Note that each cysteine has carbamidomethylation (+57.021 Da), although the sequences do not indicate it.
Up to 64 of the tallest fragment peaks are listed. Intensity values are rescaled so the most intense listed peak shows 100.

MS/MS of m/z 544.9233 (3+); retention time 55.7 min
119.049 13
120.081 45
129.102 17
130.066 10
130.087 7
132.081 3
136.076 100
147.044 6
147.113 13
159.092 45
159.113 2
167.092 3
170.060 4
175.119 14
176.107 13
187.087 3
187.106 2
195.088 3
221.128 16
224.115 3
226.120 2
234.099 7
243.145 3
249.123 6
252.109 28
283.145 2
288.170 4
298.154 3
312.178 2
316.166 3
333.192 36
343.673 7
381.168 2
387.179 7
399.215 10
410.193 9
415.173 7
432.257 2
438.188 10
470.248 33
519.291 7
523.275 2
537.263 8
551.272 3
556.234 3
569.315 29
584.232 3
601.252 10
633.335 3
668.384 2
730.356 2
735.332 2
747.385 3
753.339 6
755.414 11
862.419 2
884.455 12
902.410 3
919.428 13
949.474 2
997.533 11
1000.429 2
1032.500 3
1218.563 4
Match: YGGHWLGDNNSVWK
Posterior probability: 99%
Modifications: none; Formula: C75H101N21O21; Monoisotopic mass: 1631.7481 Da; Bonds covered: 9 of 13; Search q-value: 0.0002; Protein: Maltase (DPMN_083432, A0A9D3Y8W0); Organism: Dreissena polymorpha; Order not fixed by the main ion series: Y1-H4, G7-D8
Matched peaks:
119.049 13 ?
120.081 45 ?
129.102 17 y1-H2O
130.066 10 ?
130.087 7 y1-NH3
132.081 3 ?
136.076 100 immonium Y
147.044 6 ?
147.113 13 y1
159.092 45 immonium W
159.113 2 SV-CO internal
167.092 3 GH-CO internal
170.060 4 ?
175.119 14 ?
176.107 13 ?
187.087 3 ?
187.106 2 SV internal
195.088 3 GH internal
221.128 16 ?
224.115 3 ?
226.120 2 ?
234.099 7 ?
243.145 3 ?
249.123 6 ?
252.109 28 GGH internal
283.145 2 ?
288.170 4 ?
298.154 3 ?
312.178 2 ?
316.166 3 y2-NH3
333.192 36 y2
343.673 7 ?
381.168 2 GHW internal
387.179 7 a4
399.215 10 ?
410.193 9 ?
415.173 7 b4
432.257 2 y3
438.188 10 GGHW internal
470.248 33 ?
519.291 7 y4
523.275 2 ?
537.263 8 ?
551.272 3 ?
556.234 3 ?
569.315 29 ?
584.232 3 ?
601.252 10 b5
633.335 3 y5
668.384 2 ?
730.356 2 y6-NH3
735.332 2 ?
747.385 3 y6
753.339 6 ?
755.414 11 ?
862.419 2 ?
884.455 12 ?
902.410 3 ?
919.428 13 y8
949.474 2 ?
997.533 11 ?
1000.429 2 b9
1032.500 3 ?
1218.563 4 ?
Further peaks fit a co-eluting peptide: FTFNKLESVVASHR/3 at m/z 545.63, with y1 175.119, b2 249.123, y2 312.178, y4 470.248, y5 569.315, y6 668.384, y7 755.414, y8 884.455

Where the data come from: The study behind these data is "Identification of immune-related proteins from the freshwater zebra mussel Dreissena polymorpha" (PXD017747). Biological source: Dreissena polymorpha. Cleaved with trypsin. The experiment used Q Exactive HF as its mass spectrometer.